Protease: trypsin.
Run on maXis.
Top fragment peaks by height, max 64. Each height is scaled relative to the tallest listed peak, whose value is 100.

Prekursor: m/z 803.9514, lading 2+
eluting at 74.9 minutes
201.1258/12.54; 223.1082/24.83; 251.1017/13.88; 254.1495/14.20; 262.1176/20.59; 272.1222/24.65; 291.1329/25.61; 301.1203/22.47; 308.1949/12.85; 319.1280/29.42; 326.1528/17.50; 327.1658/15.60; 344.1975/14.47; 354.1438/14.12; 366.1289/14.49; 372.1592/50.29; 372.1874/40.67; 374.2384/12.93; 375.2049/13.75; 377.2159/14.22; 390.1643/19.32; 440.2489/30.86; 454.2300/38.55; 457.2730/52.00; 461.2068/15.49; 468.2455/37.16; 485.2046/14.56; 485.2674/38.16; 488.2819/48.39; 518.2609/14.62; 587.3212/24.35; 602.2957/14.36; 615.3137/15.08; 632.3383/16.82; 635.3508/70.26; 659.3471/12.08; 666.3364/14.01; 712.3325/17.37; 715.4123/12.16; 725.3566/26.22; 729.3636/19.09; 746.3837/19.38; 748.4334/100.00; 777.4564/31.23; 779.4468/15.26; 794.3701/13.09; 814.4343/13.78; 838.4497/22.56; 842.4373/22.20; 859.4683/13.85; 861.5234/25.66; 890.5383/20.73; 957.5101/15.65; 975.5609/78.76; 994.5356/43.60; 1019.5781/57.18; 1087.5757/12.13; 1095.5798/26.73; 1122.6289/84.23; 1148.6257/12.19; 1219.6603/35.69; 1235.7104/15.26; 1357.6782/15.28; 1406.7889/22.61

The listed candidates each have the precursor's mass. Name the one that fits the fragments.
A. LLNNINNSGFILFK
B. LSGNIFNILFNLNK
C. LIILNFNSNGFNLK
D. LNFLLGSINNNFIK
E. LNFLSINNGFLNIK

LSGNIFNILFNLNK, labeled B. Per candidate, the matched b and y ions number 0 for A, 15 for B, 1 for C, 3 for D and 3 for E.

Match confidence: confident, 99%
Peaks accounted for: 374.2384 (y3); 488.2819 (y4); 635.3508 (y5); 748.4334 (y6); 861.5234 (y7); 975.5609 (y8); 1122.6289 (y9); 1235.7104 (y10); 1406.7889 (y12); 201.1258 (b2); 372.1874 (b4); 485.2674 (b5); 632.3383 (b6); 746.3837 (b7); 859.4683 (b8); 468.2455 (b5-NH3); 615.3137 (b6-NH3); 729.3636 (b7-NH3); 842.4373 (b8-NH3); 457.2730 (a5); 262.1176 (internal FN); 375.2049 (internal NIF)